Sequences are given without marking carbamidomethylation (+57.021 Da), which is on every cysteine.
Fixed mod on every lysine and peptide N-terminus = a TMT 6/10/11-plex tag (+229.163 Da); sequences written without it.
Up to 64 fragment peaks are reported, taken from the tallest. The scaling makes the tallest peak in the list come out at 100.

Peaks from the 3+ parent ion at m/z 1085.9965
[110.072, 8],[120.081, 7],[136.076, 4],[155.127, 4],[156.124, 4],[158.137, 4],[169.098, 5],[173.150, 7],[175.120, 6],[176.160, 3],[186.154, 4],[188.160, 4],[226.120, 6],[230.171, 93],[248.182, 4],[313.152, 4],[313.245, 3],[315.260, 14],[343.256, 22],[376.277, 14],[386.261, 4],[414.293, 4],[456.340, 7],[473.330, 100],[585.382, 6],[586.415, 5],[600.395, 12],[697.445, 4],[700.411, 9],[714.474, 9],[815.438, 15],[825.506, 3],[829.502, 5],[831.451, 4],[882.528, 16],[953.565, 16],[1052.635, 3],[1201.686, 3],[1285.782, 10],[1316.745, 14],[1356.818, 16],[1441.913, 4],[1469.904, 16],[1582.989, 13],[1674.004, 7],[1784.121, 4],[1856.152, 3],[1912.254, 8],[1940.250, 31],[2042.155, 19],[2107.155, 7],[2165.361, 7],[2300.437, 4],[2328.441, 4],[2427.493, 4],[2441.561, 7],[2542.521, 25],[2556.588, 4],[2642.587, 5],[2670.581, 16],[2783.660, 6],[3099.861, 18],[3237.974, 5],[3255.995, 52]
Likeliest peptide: ILEDDLKAIIKPQYVDQIPK [very strong, 99%]
Modifications: only the fixed ones
Formula: C140[13C]16H259N29[15N]4O40
Theoretical neutral mass: 3254.9665 Da
Mass error: +0.4 ppm
Organism: Homo sapiens
Neutral mass: 3254.968 Da
Order not fixed by the main ion series: L6-K7, P12-Q13
Fragment matches:
[110.072, 8] (unknown),[120.081, 7] (unknown),[136.076, 4] (imm(Y)),[155.127, 4] (unknown),[156.124, 4] (unknown),[158.137, 4] (unknown),[169.098, 5] (unknown),[173.150, 7] (unknown),[175.120, 6] (unknown),[176.160, 3] (unknown),[186.154, 4] (unknown),[188.160, 4] (unknown),[226.120, 6] (internal PQ),[230.171, 93] (whole tag),[248.182, 4] (unknown),[313.152, 4] (unknown),[313.245, 3] (unknown),[315.260, 14] (a1),[343.256, 22] (b1),[376.277, 14] (y1),[386.261, 4] (unknown),[414.293, 4] (unknown),[456.340, 7] (b2),[473.330, 100] (y2),[585.382, 6] (b3),[586.415, 5] (y3),[600.395, 12] (unknown),[697.445, 4] (y4-17),[700.411, 9] (b4),[714.474, 9] (y4),[815.438, 15] (b5),[825.506, 3] (unknown),[829.502, 5] (y5),[831.451, 4] (unknown),[882.528, 16] (unknown),[953.565, 16] (unknown),[1052.635, 3] (unknown),[1201.686, 3] (y8-18),[1285.782, 10] (b7),[1316.745, 14] (y9),[1356.818, 16] (b8),[1441.913, 4] (a9),[1469.904, 16] (b9),[1582.989, 13] (b10),[1674.004, 7] (y10),[1784.121, 4] (unknown),[1856.152, 3] (unknown),[1912.254, 8] (a11),[1940.250, 31] (b11),[2042.155, 19] (unknown),[2107.155, 7] (unknown),[2165.361, 7] (b13),[2300.437, 4] (a14),[2328.441, 4] (b14),[2427.493, 4] (b15),[2441.561, 7] (y15),[2542.521, 25] (b16),[2556.588, 4] (y16),[2642.587, 5] (a17),[2670.581, 16] (b17),[2783.660, 6] (b18),[3099.861, 18] (unknown),[3237.974, 5] (unknown),[3255.995, 52] (parent)

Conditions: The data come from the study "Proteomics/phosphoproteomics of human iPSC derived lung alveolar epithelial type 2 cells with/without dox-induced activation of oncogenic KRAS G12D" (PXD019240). Taxon: Homo sapiens. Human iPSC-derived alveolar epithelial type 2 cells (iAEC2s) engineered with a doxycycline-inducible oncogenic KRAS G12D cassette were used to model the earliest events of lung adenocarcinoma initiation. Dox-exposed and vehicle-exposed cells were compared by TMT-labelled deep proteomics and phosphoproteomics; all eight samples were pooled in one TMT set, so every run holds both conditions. Sample conditions: strain: iPSC line with NKX2-1 GFP and SFTPC tdTomato reporters; material: iPSC-derived alveolar epithelial type 2 cells; genotype: doxycycline-inducible KRAS G12D in AAVS1; extract: whole proteome; tmt mix: doxycycline vs vehicle. Protease used: trypsin. Instrument used: Q Exactive HF-X. These are deconvoluted peaks, so an ion of higher charge, the precursor included, can appear at its 1+ m/z.